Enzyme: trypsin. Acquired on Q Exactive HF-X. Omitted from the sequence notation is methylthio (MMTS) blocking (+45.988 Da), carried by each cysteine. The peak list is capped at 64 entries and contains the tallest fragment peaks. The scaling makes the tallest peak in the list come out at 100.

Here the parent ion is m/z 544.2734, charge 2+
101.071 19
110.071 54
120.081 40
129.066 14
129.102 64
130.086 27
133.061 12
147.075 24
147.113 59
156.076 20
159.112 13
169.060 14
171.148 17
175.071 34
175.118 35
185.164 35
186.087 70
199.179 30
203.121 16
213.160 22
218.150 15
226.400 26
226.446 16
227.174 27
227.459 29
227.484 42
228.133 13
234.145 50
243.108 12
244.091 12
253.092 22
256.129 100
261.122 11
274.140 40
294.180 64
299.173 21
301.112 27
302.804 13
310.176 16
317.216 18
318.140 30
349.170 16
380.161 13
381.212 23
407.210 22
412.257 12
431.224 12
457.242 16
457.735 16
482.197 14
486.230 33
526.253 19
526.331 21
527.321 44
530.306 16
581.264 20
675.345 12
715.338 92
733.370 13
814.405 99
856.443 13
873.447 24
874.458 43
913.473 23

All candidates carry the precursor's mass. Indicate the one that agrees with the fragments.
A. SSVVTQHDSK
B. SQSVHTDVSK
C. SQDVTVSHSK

A; SSVVTQHDSK.

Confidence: very strong
Matched peaks: 101.071 is imm(Q); 110.071 is imm(H); 129.102 is y1-H2O; 130.086 is y1-NH3; 147.075 is a2; 147.113 is y1; 175.071 is b2; 234.145 is y2; 256.129 is b3-H2O; 274.140 is b3; 349.170 is y3; 457.242 is y8++; 482.197 is int. TQHD; 486.230 is y4; 715.338 is y6; 814.405 is y7; 913.473 is y8